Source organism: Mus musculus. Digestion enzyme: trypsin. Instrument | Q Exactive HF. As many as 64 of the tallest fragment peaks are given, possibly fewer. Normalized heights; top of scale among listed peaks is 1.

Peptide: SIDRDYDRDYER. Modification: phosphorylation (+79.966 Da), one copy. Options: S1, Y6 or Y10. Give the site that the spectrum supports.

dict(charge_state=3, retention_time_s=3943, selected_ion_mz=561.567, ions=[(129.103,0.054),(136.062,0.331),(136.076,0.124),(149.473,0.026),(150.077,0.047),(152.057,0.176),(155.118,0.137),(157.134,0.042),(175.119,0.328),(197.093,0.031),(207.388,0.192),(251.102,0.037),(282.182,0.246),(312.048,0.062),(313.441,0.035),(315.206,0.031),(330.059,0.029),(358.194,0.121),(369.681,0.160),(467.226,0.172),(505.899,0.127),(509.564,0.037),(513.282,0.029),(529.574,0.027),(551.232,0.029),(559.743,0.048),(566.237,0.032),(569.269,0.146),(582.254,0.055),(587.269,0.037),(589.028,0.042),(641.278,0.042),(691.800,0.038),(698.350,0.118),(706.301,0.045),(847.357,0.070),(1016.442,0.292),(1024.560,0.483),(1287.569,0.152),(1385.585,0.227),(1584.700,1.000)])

Modified at S1: S(+79.97)IDRDYDRDYER. A fit to y8++ at 566.237, y7+ at 1016.442 and y9+ at 1287.569 is obtained with S1 and not with Y6. y5++ at 369.681, y3+ at 467.226 and y7+ at 1016.442 will fit S1 but will not fit Y10.

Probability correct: 99%
Peak annotations:
136.08: immonium Y
175.12: y1+
369.68: y5++
467.23: y3+
505.90: y11+++
559.74: b9-H3PO4++
566.24: y8++
569.27: b5-H3PO4+
582.25: y4+
641.28: b10-H3PO4++
847.36: b7-H3PO4+
1016.44: y7+
1287.57: y9+
1385.59: y10-NH3+